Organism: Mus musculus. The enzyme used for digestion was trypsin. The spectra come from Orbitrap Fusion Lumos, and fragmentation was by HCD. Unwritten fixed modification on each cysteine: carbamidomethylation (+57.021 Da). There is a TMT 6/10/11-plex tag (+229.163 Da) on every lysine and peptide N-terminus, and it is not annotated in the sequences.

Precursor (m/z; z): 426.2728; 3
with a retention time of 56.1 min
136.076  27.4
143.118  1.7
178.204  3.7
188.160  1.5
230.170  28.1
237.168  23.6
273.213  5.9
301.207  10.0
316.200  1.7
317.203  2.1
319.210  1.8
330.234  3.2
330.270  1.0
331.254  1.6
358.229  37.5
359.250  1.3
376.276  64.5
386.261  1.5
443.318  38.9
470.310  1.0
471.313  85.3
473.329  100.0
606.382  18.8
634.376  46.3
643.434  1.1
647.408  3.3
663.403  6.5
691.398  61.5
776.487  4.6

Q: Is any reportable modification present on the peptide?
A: No, none to report.

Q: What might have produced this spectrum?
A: AGLYGLPK
Estimated probability: 99%

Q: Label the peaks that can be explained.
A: [(136.076, "imm(Y)"), (230.170, "tag ion"), (237.168, "y2^2"), (273.213, "a1"), (301.207, "b1"), (330.234, "a2"), (358.229, "b2"), (359.250, "y1-17"), (376.276, "y1"), (443.318, "a3"), (471.313, "b3"), (473.329, "y2"), (606.382, "a4"), (634.376, "b4"), (643.434, "y4"), (663.403, "a5"), (691.398, "b5")]

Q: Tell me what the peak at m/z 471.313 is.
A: Identity of m/z 471.313: b3 - the first 3 residues (AGL), charge 1+.

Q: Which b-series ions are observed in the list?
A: b1, b2, b3, b4 and b5.

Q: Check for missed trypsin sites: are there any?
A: The peptide contains none.